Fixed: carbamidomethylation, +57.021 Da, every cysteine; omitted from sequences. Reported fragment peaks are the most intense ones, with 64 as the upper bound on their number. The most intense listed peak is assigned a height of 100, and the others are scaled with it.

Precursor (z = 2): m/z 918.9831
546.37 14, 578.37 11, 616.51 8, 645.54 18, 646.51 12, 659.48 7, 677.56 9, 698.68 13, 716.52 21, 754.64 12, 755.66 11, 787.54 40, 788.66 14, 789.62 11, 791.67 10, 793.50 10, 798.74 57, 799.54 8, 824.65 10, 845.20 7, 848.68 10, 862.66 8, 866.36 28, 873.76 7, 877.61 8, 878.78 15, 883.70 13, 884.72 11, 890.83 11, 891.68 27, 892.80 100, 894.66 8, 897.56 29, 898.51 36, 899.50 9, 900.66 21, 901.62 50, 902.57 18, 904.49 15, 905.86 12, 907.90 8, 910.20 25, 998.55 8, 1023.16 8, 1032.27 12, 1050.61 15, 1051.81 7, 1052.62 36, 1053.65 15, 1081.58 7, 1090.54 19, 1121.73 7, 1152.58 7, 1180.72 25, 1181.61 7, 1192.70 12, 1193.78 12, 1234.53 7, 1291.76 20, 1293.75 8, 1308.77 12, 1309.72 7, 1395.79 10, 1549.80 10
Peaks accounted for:
546.37 → y4
645.54 → y5 +V
716.52 → y6 +A
787.54 → y7 +A
1052.62 → y9 +HQ
1180.72 → y10 +Q
1308.77 → y11 +Q
1395.79 → y12 +S
698.68 → y12²⁺
798.74 → y14²⁺ +SL
862.66 → y15²⁺ +Q
1050.61 → b9
1121.73 → b10 +A
1192.70 → b11 +A
1291.76 → b12 +V
1549.80 → b14 +EE
897.56 → y8-H2O
898.51 → y8-NH3
904.49 → b8-H2O
910.20 → precursor-H2O²⁺
788.66 → y7 M+1
899.50 → y8-NH3 M+1
1051.81 → b9 M+1
1053.65 → y9 M+1
1181.61 → y10 M+1
1309.72 → y11 M+1
Best hit: LQSLSQQHQAAVEELR 99%
Calculated monoisotopic mass: 1835.9490 Da | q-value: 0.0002 | Source protein: Golgin subfamily A member 4 (Golga4, Q91VW5) | Protein positions: 651-666 | Species: Mus musculus | Observed mass: 1835.952 Da

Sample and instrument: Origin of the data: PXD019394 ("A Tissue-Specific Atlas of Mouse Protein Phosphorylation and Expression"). Sample origin: Mus musculus. Conditions of this sample: run type: fraction series; material: brain; extract: whole proteome, in-gel tryptic digest; fraction: 2. The proteins were cleaved with trypsin. Run on LTQ Orbitrap, fragmented with CID. The fragment scans are low resolution (about ±0.5 m/z).